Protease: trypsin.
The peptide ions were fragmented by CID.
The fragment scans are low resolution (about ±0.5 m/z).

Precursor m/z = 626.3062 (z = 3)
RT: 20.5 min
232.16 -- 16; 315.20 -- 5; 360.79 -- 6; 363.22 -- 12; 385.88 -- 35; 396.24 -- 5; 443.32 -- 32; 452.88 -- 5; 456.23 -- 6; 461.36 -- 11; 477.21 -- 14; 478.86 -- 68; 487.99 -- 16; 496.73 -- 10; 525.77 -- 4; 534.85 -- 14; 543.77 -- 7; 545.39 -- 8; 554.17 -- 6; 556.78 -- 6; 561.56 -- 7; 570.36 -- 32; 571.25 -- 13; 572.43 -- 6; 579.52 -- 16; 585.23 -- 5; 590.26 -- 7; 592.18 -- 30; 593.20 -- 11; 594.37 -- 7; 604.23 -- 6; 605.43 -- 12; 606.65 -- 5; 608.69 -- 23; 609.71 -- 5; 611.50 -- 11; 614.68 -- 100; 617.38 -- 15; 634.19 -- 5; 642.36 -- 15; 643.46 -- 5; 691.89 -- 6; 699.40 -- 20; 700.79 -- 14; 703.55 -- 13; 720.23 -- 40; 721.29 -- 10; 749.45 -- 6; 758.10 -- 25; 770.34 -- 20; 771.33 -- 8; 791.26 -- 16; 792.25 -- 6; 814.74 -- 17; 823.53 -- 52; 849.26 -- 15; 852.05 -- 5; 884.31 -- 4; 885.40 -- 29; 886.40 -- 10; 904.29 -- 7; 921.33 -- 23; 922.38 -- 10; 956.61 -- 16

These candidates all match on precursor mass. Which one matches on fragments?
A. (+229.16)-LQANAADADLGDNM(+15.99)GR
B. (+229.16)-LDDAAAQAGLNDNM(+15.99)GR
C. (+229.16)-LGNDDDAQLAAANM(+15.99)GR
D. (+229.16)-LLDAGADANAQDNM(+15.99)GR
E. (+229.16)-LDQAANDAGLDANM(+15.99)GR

(+229.16)-LLDAGADANAQDNM(+15.99)GR, candidate D.

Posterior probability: 99%
What each peak is: 232.16: y2, 315.20: a1, 385.88: b6^2, 443.32: b7^2, 456.23: b2, 461.36: y8^2, 478.86: b8^2, 496.73: y9^2, 554.17: y10^2, 642.36: b4, 643.46: b4 13C, 699.40: b5, 770.34: b6, 771.33: b6 13C, 823.53: b14^2, 852.05: b15^2, 885.40: b7, 886.40: b7 13C, 921.33: y8, 922.38: y8 13C, 956.61: b8